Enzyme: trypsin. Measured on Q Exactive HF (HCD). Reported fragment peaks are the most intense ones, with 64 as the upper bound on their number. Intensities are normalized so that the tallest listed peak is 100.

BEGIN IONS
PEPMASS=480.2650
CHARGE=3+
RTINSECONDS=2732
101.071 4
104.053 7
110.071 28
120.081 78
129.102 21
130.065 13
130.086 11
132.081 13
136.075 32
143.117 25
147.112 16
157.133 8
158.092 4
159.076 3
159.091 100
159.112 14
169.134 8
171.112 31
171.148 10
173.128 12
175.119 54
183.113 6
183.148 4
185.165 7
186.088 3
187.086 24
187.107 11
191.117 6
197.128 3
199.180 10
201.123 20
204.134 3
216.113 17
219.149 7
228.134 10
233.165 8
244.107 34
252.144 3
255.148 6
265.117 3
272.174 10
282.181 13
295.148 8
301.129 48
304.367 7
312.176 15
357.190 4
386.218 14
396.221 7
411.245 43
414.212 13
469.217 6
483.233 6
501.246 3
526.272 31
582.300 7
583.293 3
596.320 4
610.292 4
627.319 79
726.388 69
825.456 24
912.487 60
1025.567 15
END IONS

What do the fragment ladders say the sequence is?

Neutral precursor mass: 1437.773 Da, from m/z 480.2650 at charge 3+.

y ladder (C-terminus first), start = water + proton (19.018):
y1 175.119: +156.101 = R
y2 312.176: +137.057 = H
y3 411.245: +99.069 = V
y4 526.272: +115.027 = D
y5 627.319: +101.047 = T
y6 726.388: +99.069 = V
y7 825.456: +99.068 = V
y8 912.487: +87.031 = S
y9 1025.567: +113.080 = L/I
Step from the last y ion to MH+: 413.21 = unidentified residues

From the N-terminus, the b series, with one proton (1.007) as its origin:
b2 171.112: +170.105 = perhaps A + V, or G + L/I (order unknown)
b3 228.134: +57.022 = G
b4 414.212: +186.078 = W

Sequence with mass gaps: <170.105>GWLSVVTDVHR. Mass does not tell L from I, so L stands for either.

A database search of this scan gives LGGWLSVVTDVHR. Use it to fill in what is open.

Gap 170.105 -> LG (170.106)
Whole peptide: calculated 1437.773 Da, measured 1437.773.

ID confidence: near certain, 99%
Peak annotations:
m/z 175.119: y_1
m/z 312.176: y_2
m/z 411.245: y_3
m/z 526.272: y_4
m/z 627.319: y_5
m/z 726.388: y_6
m/z 825.456: y_7
m/z 912.487: y_8
m/z 1025.567: y_9
m/z 171.112: b_2
m/z 228.134: b_3
m/z 414.212: b_4
m/z 158.092: y_1-NH3
m/z 295.148: y_2-NH3
m/z 610.292: y_5-NH3
m/z 596.320: b_6-H2O
m/z 143.117: a_2
m/z 386.218: a_4
m/z 159.112: int SV-CO
m/z 173.128: int LS-CO
m/z 183.113: int LS-H2O
m/z 187.107: int SV
m/z 201.123: int LS
m/z 216.113: int GW-CO
m/z 244.107: int GW
m/z 301.129: int GGW
m/z 357.190: int GWL
m/z 110.071: imm(H)
m/z 159.091: imm(W)